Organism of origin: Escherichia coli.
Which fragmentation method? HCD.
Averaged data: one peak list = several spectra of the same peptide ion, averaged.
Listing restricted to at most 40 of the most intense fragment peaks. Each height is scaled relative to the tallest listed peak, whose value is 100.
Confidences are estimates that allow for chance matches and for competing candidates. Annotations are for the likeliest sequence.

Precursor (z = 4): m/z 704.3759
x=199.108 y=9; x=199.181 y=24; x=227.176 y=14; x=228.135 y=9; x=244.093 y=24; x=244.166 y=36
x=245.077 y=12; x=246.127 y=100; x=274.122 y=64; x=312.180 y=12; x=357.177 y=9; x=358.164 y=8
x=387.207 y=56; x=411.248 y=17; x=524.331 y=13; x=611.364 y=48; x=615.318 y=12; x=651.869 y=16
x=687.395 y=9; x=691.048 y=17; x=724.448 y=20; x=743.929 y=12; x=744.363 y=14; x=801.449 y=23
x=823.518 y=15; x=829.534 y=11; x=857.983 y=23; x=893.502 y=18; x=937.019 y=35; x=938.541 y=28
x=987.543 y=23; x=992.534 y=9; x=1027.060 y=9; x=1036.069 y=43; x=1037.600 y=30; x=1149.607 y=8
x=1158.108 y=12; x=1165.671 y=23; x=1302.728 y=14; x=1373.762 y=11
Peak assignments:
mz,ion
199.108,internal PT
199.181,internal LL-CO
227.176,internal LL
228.135,internal QV
245.077,internal DE
246.127,a2
274.122,b2
312.180,y2
357.177,internal PTSA
358.164,internal LDE
387.207,b3
411.248,y3
524.331,y4
611.364,y5
615.318,b5
651.869,y11 2+
691.048,y19 3+
724.448,y6
743.929,y13 2+
744.363,b6
801.449,y14 2+
823.518,y7
857.983,y15 2+
893.502,y16 2+
937.019,y17 2+
938.541,y8
987.543,y18 2+
1027.060,y19-H2O 2+
1036.069,y19 2+
1158.108,y21 2+
1165.671,y10
1302.728,y11
1373.762,y12
Possible sequences:
1. C[Carbamidomethyl]LLLDEPTSALDIAHQVDVLSLVHR, probability 0.99
Mods: carbamidomethylation on C1; Chemical formula: C123H204N34O39S; Intensity explained: 86%; Protein's organism: Escherichia coli